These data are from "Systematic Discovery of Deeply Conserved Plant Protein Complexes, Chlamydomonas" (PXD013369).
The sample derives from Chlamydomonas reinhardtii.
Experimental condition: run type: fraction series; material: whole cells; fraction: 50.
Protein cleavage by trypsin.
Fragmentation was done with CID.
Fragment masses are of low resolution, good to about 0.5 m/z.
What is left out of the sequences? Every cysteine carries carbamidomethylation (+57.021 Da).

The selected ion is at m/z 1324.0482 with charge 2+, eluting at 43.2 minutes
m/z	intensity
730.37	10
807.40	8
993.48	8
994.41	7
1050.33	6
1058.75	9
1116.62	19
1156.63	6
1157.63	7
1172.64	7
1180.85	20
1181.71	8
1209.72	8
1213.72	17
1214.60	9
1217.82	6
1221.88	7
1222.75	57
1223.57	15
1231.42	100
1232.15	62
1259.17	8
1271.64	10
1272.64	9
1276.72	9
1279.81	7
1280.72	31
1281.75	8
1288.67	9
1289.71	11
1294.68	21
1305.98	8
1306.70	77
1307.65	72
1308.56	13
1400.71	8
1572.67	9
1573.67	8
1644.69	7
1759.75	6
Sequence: NAGRPPVDADYDEGDADDELDETPA
Confidence in the match: 0.90
Also possible: none found
Modifications: none | Formula: C108H159N29O49 | Intensity explained: 34% | Backbone bonds with an ion: 8 of 24 | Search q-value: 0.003 | From protein: Proton pump-interactor 1 (CHLRE_03g194350v5, A0A2K3DYI3) | Protein positions: 424-448 | Neutral mass: 2646.082 Da | Termini: one end was not made by the enzyme | Order taken from the database: N1-D8, A9-D10, G14-D15, A16-L20, D21-P24
Peak assignments: 807.40 = b8, 993.48 = b10, 1058.75 = b20(2+), 1156.63 = b11, 1172.64 = y11-H2O, 1222.75 = y23-H2O(2+), 1231.42 = y23(2+) or b23(2+), 1271.64 = b12, 1272.64 = b12 M+1, 1279.81 = b24(2+), 1400.71 = b13, 1572.67 = b15, 1573.67 = b15 M+1